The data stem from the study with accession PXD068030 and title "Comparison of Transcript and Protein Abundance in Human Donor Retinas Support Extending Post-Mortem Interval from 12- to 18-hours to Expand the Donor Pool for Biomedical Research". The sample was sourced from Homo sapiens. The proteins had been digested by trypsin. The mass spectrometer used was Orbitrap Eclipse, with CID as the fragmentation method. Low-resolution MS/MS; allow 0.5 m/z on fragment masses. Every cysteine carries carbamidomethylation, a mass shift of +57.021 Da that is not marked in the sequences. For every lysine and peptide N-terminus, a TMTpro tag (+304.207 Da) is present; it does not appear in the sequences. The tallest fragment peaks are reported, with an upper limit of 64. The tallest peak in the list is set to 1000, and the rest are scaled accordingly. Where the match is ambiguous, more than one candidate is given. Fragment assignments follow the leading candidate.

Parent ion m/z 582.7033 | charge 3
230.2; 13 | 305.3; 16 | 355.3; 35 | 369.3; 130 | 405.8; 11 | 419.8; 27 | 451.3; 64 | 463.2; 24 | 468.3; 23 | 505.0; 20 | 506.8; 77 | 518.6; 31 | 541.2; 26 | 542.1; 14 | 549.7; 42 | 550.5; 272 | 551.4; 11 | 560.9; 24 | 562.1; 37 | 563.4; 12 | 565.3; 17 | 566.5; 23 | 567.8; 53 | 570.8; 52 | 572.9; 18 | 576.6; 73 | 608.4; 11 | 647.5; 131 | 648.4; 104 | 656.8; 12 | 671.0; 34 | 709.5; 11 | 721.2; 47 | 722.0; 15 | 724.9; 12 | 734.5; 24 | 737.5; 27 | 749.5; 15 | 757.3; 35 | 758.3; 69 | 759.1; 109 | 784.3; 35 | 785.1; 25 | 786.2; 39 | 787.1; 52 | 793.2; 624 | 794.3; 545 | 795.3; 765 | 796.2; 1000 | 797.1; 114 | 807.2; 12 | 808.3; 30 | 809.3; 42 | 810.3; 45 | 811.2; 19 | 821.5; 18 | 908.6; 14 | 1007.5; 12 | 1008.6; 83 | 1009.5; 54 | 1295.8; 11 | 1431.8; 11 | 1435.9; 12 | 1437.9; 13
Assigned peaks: 419.8 -> b2++, 451.3 -> y1, 506.8 -> b4++, 550.5 -> y2 or b5++, 647.5 -> y3, 671.0 -> y7++, 734.5 -> y4, 1295.8 -> b7
Suggested sequence: TKSSSPVK, probability 90%
Modifications: only the fixed ones
Theoretical neutral mass: 1745.0869 Da
Matched intensity: 12%
Bond coverage: 5 of 7
Residues the ladder does not order: P6-V7